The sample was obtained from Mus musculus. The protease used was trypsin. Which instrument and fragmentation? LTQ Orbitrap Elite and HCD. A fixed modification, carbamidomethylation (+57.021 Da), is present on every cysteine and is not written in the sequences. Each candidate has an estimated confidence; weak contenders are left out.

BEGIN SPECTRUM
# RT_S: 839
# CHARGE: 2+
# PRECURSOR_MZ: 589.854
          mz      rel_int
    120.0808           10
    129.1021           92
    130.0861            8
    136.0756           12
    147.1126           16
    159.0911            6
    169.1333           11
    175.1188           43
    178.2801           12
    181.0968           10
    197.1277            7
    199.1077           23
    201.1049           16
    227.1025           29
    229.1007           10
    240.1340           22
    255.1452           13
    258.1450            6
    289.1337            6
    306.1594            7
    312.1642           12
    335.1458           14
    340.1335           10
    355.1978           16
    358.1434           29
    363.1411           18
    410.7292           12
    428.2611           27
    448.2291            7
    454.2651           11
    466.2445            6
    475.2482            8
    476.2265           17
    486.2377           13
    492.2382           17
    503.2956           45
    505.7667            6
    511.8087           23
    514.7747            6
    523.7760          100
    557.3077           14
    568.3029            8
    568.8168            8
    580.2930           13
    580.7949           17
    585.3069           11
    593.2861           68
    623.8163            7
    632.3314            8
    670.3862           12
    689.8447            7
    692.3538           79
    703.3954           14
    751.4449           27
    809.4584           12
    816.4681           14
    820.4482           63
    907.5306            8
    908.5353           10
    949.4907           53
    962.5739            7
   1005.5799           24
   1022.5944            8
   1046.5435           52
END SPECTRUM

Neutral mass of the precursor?
With 1.00728 as the proton mass, (m/z − 1.00728) × 2 = 1177.693 Da.

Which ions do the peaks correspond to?
175.12 y_1 +R | 428.26 y_4 +VGP | 557.31 y_5 +E | 670.39 y_6 +L | 511.81 y_9^2 +PVR | 751.44 b_7 | 907.53 b_9 +VG | 255.15 y_2-NH3 | 312.16 y_3-NH3 | 809.46 y_7-NH3 | 908.54 y_8-NH3 | 1005.58 y_9-NH3 | 503.30 y_9-NH3^2 | 129.10 a_2

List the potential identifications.
GVPVRLEVGPR (0.99)